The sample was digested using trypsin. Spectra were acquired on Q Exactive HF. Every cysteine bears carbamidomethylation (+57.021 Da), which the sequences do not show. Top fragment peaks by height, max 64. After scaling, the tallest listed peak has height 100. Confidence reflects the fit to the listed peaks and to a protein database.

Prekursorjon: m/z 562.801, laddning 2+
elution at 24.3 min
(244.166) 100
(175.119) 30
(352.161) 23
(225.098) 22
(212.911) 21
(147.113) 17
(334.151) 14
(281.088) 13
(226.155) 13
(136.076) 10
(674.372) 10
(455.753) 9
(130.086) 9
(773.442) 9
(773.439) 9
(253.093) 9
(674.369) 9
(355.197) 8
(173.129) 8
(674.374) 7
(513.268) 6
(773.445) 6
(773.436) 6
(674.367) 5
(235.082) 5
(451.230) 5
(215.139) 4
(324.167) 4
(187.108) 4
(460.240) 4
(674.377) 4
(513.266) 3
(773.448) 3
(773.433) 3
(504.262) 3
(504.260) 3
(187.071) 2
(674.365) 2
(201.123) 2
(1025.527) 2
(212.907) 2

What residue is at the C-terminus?
Lysine, i.e. K.

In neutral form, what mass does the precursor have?
Neutral mass: 1123.587 Da; formula: (m/z − 1.00728) × 2.

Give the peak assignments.
130.086 → y1-NH3
147.113 → y1
173.129 → int VT-CO
187.108 → a2
201.123 → int VT
215.139 → int TL
225.098 → int N(+0.98)H-CO
226.155 → y2-H2O
244.166 → y2
253.093 → int N(+0.98)H
324.167 → a3
334.151 → b3-H2O
352.161 → b3
355.197 → y3-H2O
451.230 → b4
455.753 → y8(2+)
460.240 → y4
504.262 → y9-H2O(2+)
513.268 → y9(2+)
674.372 → y6
773.439 → y7
1025.527 → y9

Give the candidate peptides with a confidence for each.
VN(+0.98)HVTLSQ(+0.98)PK (prob. 99%)

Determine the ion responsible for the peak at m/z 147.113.
Assignment for m/z 147.113: y1, i.e. the last residue (K), charge 1+.